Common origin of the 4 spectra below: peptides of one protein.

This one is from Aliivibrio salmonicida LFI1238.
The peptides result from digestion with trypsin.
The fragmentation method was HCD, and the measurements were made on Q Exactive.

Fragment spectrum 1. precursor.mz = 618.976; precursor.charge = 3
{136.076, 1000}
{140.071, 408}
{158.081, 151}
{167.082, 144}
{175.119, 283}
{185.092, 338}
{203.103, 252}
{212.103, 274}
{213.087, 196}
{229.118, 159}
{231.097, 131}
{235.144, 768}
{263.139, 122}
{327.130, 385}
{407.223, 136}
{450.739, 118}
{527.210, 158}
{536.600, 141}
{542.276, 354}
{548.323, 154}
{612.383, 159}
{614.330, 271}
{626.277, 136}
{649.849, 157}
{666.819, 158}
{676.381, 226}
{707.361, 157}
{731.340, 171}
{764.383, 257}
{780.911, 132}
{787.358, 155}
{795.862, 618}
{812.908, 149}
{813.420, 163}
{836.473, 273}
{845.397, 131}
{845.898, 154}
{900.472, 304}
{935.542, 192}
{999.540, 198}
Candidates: {"ETPNDAEVVSHQLM(+15.99)LR": 0.99}
Identified fragments: {"175.119": "y1+", "203.103": "a2+", "213.087": "b2-H2O+", "231.097": "b2+", "327.130": "int. PND", "407.223": "y6++", "450.739": "y7++", "527.210": "int. PNDAE", "542.276": "y14+++", "548.323": "y4+", "612.383": "y5-CH4SO+", "614.330": "y10++", "626.277": "int. PNDAEV", "649.849": "y11++", "676.381": "y5+", "707.361": "y12++", "764.383": "y13++", "780.911": "y14-CH4SO++", "812.908": "y14++", "836.473": "y7-CH4SO+", "900.472": "y7+", "935.542": "y8-CH4SO+", "999.540": "y8+"}

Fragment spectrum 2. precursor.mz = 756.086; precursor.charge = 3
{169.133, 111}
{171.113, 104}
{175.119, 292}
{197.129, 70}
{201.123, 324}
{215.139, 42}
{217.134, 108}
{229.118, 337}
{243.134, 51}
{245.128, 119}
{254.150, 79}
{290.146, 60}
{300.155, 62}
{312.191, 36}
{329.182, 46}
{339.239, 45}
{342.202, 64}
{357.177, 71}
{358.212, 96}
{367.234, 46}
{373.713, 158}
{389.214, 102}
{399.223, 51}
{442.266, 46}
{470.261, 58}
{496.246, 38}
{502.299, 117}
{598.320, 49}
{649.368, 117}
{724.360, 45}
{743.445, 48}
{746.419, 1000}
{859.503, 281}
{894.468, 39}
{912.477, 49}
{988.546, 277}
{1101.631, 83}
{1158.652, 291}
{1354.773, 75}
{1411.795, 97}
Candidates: {"DLIGAGAGSLGPVGLELPFIVDR": 0.99}
Identified fragments: {"169.133": "int. PV-CO", "171.113": "int. IG", "175.119": "y1+", "197.129": "int. PV", "201.123": "a2+", "215.139": "int. LE-CO", "217.134": "int. PF-CO", "229.118": "b2+", "243.134": "int. LE", "245.128": "int. PF", "254.150": "int. GPV", "290.146": "y2+", "300.155": "int. GLE", "329.182": "int. AGSL", "342.202": "b3+", "358.212": "int. LPF", "367.234": "int. LGPV", "373.713": "y6++", "389.214": "y3+", "399.223": "b4+", "442.266": "a5+", "470.261": "b5+", "502.299": "y4+", "598.320": "b7+", "649.368": "y5+", "724.360": "b9-H2O+", "746.419": "y6+", "859.503": "y7+", "894.468": "b11-H2O+", "912.477": "b11+", "988.546": "y8+", "1101.631": "y9+", "1158.652": "y10+", "1354.773": "y12+", "1411.795": "y13+"}

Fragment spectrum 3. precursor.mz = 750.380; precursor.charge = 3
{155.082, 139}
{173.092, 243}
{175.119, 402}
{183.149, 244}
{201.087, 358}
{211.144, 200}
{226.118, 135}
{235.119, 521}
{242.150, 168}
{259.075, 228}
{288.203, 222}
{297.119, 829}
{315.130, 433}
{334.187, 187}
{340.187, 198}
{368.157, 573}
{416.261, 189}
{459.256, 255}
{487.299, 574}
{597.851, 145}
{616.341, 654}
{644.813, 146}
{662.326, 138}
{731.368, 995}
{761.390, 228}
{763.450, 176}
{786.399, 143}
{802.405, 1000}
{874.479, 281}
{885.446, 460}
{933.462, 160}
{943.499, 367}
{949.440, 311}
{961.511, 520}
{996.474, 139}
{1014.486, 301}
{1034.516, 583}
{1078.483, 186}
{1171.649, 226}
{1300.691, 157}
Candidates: {"AENLPHVLSPLEM(+15.99)ADEAQLR": 0.99}
Identified fragments: {"173.092": "a2+", "175.119": "y1+", "183.149": "int. LP-CO", "201.087": "b2+", "211.144": "int. LP", "235.119": "int. PH", "242.150": "int. QL", "288.203": "y2+", "297.119": "b3-H2O+", "315.130": "b3+", "334.187": "int. PHV", "340.187": "int. PLE", "416.261": "y3+", "487.299": "y4+", "616.341": "y5+", "644.813": "y11++", "662.326": "b6+", "731.368": "y6+", "761.390": "b7+", "802.405": "y7+", "874.479": "b8+", "885.446": "y8-CH4SO+", "943.499": "b9-H2O+", "949.440": "y8+", "961.511": "b9+", "1014.486": "y9-CH4SO+", "1078.483": "y9+", "1171.649": "b11+", "1300.691": "b12+"}

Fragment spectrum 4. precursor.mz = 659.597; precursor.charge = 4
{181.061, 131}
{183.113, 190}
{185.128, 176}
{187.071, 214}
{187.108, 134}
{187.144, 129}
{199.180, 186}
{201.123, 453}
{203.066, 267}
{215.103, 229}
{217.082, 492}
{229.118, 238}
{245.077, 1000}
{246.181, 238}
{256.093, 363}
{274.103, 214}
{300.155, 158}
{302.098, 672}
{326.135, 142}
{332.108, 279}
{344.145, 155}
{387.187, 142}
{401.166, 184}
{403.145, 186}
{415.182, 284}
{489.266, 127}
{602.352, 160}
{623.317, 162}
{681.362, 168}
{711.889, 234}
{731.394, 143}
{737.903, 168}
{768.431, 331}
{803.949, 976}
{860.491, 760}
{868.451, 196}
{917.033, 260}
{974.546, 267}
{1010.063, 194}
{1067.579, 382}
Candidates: {"ASDEVDADIIALIIRGDHELNEVK": 0.99}
Identified fragments: {"185.128": "int. IA", "187.071": "int. DA", "187.108": "int. VD-CO", "201.123": "int. EV-CO", "203.066": "int. SD", "215.103": "int. VD", "217.082": "int. DE-CO", "229.118": "int. EV", "245.077": "int. DE", "246.181": "y2+", "256.093": "b3-H2O+", "274.103": "b3+", "300.155": "int. ADI", "302.098": "int. DAD", "326.135": "int. DEV-H2O", "332.108": "int. SDE", "344.145": "int. DEV", "401.166": "int. VDAD", "403.145": "b4+", "415.182": "int. EVDA", "489.266": "y4+", "602.352": "y5+", "711.889": "y12++", "731.394": "y6+", "768.431": "y13++", "803.949": "y14++", "860.491": "y15++", "868.451": "y7+", "917.033": "y16++", "974.546": "y17++", "1010.063": "y18++", "1067.579": "y19++"}

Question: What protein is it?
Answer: Proline--tRNA ligase (proS, B6EHZ8).

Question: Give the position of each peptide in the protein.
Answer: ETPNDAEVVSHQLMLR (13-28), ASDEVDADIIALIIRGDHELNEVK (285-308), AENLPHVLSPLEMADEAQLR (309-328), DLIGAGAGSLGPVGLELPFIVDR (329-351).

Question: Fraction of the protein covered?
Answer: They account for 83 of the protein's 571 residues (15%).